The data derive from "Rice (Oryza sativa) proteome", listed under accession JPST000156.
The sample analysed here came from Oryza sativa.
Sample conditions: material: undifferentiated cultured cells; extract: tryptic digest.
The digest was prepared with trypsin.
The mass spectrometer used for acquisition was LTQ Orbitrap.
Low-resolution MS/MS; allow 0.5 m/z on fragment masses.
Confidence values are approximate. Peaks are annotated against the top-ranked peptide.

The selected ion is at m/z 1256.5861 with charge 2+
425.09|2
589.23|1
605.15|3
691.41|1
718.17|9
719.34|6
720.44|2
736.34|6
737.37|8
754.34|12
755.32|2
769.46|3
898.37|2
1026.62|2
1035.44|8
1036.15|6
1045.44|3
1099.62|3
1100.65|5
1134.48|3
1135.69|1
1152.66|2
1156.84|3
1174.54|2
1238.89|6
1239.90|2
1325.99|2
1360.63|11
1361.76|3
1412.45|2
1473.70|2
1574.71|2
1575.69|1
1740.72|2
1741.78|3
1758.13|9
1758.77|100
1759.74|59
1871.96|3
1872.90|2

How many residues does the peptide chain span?
It has 22 residues.

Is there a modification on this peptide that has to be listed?
No, none.

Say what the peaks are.
y15 at 1758.77; y15 iso1 at 1759.74; b7 at 754.34; y11 at 1360.63; b7-NH3 or y12^2+ at 737.37; y18^2+ at 1035.44; b7-H2O at 736.34; y15-NH3 at 1741.78; y19^2+ at 1099.62; y6 at 769.46; b11-H2O at 1134.48; y16 at 1871.96; y8 at 1045.44; y11 iso1 at 1361.76; y20^2+ at 1156.84; y15-H2O at 1740.72; y12 at 1473.70; y9 at 1174.54; y7 at 898.37; b4-H2O at 425.09; b7 iso1 at 755.32; y16 iso1 at 1872.90; b11 at 1152.66

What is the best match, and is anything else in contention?
EANQPTIPSTIGEEFETNTFMR
Match probability: 99%

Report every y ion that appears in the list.
y6, y7, y8, y9, y11, y12, y15, y16, y18, y19 and y20.